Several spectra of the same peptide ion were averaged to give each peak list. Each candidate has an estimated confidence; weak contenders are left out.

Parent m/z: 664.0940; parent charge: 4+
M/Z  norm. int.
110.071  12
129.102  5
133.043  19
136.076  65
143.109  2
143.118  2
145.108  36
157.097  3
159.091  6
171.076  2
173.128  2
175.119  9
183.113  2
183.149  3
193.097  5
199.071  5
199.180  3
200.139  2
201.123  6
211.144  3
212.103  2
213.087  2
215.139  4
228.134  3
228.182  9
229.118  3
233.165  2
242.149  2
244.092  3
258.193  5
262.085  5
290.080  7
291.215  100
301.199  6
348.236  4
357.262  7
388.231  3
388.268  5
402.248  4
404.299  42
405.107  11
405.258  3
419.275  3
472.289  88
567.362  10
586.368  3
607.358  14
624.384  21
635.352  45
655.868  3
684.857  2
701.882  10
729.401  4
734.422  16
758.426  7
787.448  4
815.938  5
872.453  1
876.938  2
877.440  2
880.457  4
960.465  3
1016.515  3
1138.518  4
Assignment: (+144.10)-VLDYVC(+57.02)EDINK(+144.10)DNYGYIK(+144.10) [99%]
Elemental formula: C111[13C]9H185N26[15N]3O36S | Calculated mass: 2652.3471 Da | Matched intensity: 81% | Backbone bonds with an ion: 15 of 17
Identified fragments:
y1 291.215
y2 404.299
y3 567.362
y4 624.384
y5 787.448
y7 1016.515
y9^2+ 701.882
y10^2+ 758.426
y11^2+ 815.938
y12^2+ 880.457
y13^2+ 960.465
b2 357.262
b3 472.289
b4 635.352
b5 734.422
b8 1138.518
b12^2+ 876.938
y4-NH3 607.358
int IN-CO 200.139
int LD-CO 201.123
int IN 228.134
int LD 229.118
int C(+57.02)E-CO 262.085
int C(+57.02)E 290.080
int K(+144.10)D 388.231
int C(+57.02)ED 405.107
immonium C(cam) 133.043
immonium Y 136.076
intact tag 145.108
b12^2+ M+1 877.440

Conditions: The analysed material came from Plasmodium falciparum. Acquired with HCD fragmentation.